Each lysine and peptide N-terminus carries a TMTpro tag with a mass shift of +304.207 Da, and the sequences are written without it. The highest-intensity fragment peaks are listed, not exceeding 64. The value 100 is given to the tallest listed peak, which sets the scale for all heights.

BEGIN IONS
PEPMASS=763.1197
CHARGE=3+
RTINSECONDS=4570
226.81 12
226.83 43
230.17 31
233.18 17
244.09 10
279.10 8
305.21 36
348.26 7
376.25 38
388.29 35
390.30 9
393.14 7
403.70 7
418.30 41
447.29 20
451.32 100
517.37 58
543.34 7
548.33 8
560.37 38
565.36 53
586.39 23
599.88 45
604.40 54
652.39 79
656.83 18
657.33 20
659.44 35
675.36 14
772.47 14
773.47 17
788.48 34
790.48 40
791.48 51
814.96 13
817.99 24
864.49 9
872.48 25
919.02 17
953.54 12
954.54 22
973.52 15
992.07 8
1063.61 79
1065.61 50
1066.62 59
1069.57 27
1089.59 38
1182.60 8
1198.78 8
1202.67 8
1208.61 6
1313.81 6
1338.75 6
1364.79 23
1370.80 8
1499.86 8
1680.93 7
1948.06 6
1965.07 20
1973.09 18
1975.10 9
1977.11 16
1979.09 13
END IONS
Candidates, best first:
1. AALVEWDLKSDK, very strong
Chemical formula: C86[13C]21H174N18[15N]6O29 | Precursor mass error: -1.4 ppm | Protein: Dipeptidyl anminopeptidase (Bd2519, Q6MK90) | Species: Bdellovibrio bacteriovorus | Residues whose order the peaks leave open: W6-D7, S10-D11
Peak assignments: intact tag = 305.21; a1 = 348.26; b1 = 376.25; b2 = 447.29; y1 = 451.32; y4^2 = 543.34; y2-18 = 548.33; b3 = 560.37; y5^2 = 599.88; b4 = 659.44; b5 = 788.48; y8^2 = 814.96; b9^2 = 817.99; y9^2 = 864.49; b11^2 = 919.02; b7 = 1089.59; b8 = 1202.67; y7 = 1499.86
Likely interfering peptide: LVSWYDNETGYSNK, charge 3, m/z 762.06; its peaks: b2 = 517.37; y2 = 565.36; b3 = 604.40; y3 = 652.39; b4 = 790.48; y5 = 872.48; b5 = 953.54; y6 = 973.52

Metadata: Organism of origin: Bdellovibrio bacteriovorus HD100. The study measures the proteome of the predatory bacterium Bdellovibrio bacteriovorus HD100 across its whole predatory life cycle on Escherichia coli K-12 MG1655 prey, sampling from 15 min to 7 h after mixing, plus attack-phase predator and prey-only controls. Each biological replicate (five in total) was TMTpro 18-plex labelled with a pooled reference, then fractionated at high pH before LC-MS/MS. The proteins were cleaved with trypsin. Instrument of acquisition: Orbitrap Fusion Lumos.